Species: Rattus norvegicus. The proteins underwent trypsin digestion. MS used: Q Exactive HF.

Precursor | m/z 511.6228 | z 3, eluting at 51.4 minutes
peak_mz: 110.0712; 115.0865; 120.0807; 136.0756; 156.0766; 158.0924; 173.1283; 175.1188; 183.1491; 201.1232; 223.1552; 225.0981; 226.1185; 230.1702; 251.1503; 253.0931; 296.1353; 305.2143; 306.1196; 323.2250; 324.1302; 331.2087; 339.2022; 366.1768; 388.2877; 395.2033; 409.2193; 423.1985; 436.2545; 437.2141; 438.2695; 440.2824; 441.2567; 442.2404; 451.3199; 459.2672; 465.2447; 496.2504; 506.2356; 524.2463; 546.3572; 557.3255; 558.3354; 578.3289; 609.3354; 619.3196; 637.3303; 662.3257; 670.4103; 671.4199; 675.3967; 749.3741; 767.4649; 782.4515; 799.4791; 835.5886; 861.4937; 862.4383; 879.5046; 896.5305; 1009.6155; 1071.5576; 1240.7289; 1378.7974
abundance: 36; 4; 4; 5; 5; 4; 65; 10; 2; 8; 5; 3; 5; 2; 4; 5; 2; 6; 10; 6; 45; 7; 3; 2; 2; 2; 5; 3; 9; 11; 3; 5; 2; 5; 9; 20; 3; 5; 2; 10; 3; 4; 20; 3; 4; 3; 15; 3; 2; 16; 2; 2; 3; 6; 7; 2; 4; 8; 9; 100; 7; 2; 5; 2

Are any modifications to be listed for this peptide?
No.

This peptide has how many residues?
Its length is 14 residues.

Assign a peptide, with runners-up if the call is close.
TVADHIPQLVQGVR
Confidence in the match: 0.99
Competing matches: nothing close

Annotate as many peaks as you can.
110.0712 (immonium H), 158.0924 (y1-NH3+), 173.1283 (a2+), 175.1188 (y1+), 201.1232 (b2+), 223.1552 (internal-HI-CO), 225.0981 (internal-DH-CO), 226.1185 (internal-PQ), 251.1503 (internal-HI), 253.0931 (internal-DH), 324.1302 (internal-ADH), 331.2087 (y3+), 339.2022 (internal-IPQ), 366.1768 (internal-DHI), 423.1985 (internal-VADH), 437.2141 (internal-ADHI), 438.2695 (internal-PQLV), 441.2567 (y4-H2O+), 442.2404 (y4-NH3+), 459.2672 (y4+), 496.2504 (a5+), 506.2356 (b5-H2O+), 524.2463 (b5+), 558.3354 (y5+), 609.3354 (a6+), 619.3196 (b6-H2O+), 637.3303 (b6+), 671.4199 (y6+), 782.4515 (y7-NH3+), 799.4791 (y7+), 862.4383 (b8+), 879.5046 (y8-NH3+), 896.5305 (y8+), 1009.6155 (y9+)

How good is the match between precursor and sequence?
The calculated m/z comes out at 511.6230, for an error of -0.3 ppm.

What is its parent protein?
Talin 2 (Tln2, D3ZA84), residues 962 to 975.

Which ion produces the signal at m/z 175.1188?
mz=175.1188; ion=y1+; description=the last residue (R), charge 1+

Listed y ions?
y1, y3, y4, y5, y6, y7, y8 and y9.